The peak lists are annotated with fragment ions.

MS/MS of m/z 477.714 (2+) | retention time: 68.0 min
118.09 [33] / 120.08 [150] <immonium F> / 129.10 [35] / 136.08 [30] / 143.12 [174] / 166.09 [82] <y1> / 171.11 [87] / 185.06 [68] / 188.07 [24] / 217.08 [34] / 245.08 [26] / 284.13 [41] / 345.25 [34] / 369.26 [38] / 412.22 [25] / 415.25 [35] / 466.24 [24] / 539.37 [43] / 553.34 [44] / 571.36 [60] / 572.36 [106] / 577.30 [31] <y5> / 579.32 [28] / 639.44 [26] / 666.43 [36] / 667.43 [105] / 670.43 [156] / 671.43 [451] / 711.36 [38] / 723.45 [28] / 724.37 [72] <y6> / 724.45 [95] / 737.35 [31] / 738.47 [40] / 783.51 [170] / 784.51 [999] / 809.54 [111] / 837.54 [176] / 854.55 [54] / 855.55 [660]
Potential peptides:
1) DDFKGPEF (90%)
PTMs: none
Chemical formula: C44H59N9O15
Backbone bonds with an ion: 3 of 7
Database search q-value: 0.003
Protein's organism: Homo sapiens
Observed mass: 953.413 Da
Order not fixed by the main ion series: K4-E7
Further peaks fit a co-eluting peptide: VAIVRPSIV (2+), giving y1 118.09, b2 171.11, y4 415.25, b5 539.37, y5 571.36, y6 670.43, b7 723.45, y7 783.51, y8 854.55

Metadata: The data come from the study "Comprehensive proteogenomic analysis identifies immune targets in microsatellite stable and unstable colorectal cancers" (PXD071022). Sample organism: Homo sapiens. The sample: material: primary tumor tissue (large intestine); clinical group: colorectal adenocarcinoma; extract: HLA class I peptides (W6/32 immunoprecipitation). The peptides were measured without protease digestion. The experiment used Orbitrap Ascend as its mass spectrometer.